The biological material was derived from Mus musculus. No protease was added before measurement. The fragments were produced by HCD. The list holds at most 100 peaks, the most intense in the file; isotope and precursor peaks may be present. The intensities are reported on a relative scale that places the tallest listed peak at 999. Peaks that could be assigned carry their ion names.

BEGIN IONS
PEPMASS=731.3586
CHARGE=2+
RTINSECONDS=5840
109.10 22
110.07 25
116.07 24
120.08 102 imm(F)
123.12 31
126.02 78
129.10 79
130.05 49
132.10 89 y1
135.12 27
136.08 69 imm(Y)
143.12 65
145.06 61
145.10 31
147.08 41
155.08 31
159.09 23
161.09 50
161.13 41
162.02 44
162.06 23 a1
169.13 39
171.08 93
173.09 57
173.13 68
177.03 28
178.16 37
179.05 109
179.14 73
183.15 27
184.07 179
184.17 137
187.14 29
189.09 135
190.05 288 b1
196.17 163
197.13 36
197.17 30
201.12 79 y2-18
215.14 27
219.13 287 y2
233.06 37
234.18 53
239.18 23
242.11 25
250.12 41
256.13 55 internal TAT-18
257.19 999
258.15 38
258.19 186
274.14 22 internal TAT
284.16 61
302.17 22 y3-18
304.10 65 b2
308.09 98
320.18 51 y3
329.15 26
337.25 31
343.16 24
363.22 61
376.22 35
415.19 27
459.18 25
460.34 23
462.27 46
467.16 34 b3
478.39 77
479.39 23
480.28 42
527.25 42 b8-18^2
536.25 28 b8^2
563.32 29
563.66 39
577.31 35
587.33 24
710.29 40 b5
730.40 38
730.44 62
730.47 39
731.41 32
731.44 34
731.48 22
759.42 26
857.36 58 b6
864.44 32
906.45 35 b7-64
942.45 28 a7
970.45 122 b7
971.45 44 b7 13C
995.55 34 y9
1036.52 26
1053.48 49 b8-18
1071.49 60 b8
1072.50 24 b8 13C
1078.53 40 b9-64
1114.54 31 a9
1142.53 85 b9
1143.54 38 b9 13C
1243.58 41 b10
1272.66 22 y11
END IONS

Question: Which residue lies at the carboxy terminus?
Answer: L/I (leucine or isoleucine).

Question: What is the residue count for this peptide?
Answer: It contains 12 residues.

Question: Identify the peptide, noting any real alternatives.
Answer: (+42.01)-M(+15.99)NYSRFLTATSL
Match confidence: firm